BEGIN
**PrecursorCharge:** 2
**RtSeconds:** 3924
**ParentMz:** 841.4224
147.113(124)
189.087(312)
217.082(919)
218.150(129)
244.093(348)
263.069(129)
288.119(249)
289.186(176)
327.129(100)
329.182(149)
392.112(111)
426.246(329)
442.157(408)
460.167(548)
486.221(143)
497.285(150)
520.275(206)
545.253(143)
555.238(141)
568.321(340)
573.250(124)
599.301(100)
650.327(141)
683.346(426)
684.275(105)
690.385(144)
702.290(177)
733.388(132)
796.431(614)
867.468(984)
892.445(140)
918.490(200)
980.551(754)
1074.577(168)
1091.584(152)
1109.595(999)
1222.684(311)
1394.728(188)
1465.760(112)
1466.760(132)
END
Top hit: SEAGDIELALDAAHAAK, probability 0.99
Modifications: none; Chemical formula: C71H116N20O27; Calculated mass: 1680.8319 Da; Precursor error: -1.0 ppm; Bond coverage: 14 of 16; Protein: Aldehyde dehydrogenase (adh, A1B4L2); Position in protein: 55-71; Organism: Paracoccus denitrificans
Identified fragments: 147.113 y1; 218.150 y2; 289.186 y3; 426.246 y4; 497.285 y5; 568.321 y6; 683.346 y7; 796.431 y8; 867.468 y9; 980.551 y10; 1109.595 y11; 1222.684 y12; 1394.728 y14; 1465.760 y15; 733.388 y15^2; 217.082 b2; 288.119 b3; 460.167 b5; 573.250 b6; 702.290 b7; 1091.584 y11-18; 327.129 b4-18; 442.157 b5-18; 555.238 b6-18; 189.087 a2; 545.253 a6; 244.093 AGD internal; 1466.760 y15 13C

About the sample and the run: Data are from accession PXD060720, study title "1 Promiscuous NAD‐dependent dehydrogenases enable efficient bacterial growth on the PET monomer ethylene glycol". Species: Paracoccus denitrificans SD1. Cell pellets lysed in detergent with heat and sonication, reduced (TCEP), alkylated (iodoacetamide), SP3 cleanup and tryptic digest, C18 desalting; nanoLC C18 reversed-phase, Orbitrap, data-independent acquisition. Sample details: material: cells. The digestion used trypsin. The fragmentation method was HCD, and the measurements were made on Orbitrap Exploris 480.